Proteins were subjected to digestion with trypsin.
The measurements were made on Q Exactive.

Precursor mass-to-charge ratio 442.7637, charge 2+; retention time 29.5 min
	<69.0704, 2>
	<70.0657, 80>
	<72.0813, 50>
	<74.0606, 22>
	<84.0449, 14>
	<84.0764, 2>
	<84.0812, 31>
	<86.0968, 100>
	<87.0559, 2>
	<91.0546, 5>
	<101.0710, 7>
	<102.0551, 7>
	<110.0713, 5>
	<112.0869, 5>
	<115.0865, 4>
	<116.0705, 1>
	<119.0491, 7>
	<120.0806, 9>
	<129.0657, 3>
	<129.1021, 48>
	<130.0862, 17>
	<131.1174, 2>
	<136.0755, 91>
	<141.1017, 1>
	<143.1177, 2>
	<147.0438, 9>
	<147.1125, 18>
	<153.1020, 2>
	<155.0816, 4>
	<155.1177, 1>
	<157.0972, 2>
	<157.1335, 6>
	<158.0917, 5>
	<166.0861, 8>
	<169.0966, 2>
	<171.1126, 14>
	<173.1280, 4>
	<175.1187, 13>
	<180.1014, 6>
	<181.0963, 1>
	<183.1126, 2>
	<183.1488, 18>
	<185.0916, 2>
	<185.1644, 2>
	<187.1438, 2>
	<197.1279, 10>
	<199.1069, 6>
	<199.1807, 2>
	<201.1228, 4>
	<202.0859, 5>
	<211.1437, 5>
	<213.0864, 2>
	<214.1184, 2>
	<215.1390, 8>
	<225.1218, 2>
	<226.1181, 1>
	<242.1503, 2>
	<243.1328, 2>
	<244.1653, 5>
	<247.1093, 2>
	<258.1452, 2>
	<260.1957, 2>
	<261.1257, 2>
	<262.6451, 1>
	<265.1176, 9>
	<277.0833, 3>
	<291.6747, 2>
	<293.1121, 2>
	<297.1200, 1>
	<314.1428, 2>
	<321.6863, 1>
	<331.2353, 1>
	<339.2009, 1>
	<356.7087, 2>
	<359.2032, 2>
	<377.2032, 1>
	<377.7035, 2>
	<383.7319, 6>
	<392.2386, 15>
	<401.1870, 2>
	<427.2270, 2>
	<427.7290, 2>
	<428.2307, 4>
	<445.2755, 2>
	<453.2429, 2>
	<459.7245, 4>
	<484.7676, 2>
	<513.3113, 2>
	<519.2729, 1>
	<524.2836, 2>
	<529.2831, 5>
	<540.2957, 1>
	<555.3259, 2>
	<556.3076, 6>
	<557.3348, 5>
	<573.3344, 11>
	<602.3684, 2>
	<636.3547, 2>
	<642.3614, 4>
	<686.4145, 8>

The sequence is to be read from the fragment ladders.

Charge 2+ and m/z 442.7637 put the neutral mass of the precursor at 883.513 Da.

y ladder, starting at 19.018 for water plus a proton, read from the C-terminus:
y1 147.1125: +128.0947 = K
y2 260.1957: +113.0832 = L/I
y3 331.2353: +71.0396 = A
y4 445.2755: +114.0402 = N
y5 573.3344: +128.0589 = Q
y6 686.4145: +113.0801 = L/I
From: last y ion; to: whole peptide (MH+); difference: 198.11 = a gap that may be P + T (this step gives no order)

Putting the steps together: (198.11 Da)LQNALK. This is not a full sequence. L stands for leucine or isoleucine, which have the same mass.

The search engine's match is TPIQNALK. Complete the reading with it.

Gap 198.11 -> TP (198.100)
Its calculated mass is 883.513 Da, and the precursor gives 883.513.

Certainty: 0.99
Identified fragments: 70.07 (Imm-P); 74.06 (a1); 84.04 (Imm-Q-17); 84.08 (Imm-K-17); 86.10 (Imm-L/I); 87.06 (Imm-N); 101.07 (Imm-Q); 129.10 (y1-18); 130.09 (y1-17); 147.11 (y1); 171.11 (a2); 181.10 (b2-18); 199.11 (b2); 260.20 (y2); 314.14 (int. QNA); 331.24 (y3); 339.20 (int. PIQ); 392.24 (y7^2); 427.23 (int. IQNA); 445.28 (y4); 453.24 (int. PIQN); 524.28 (int. PIQNA); 556.31 (y5-17); 573.33 (y5); 686.41 (y6)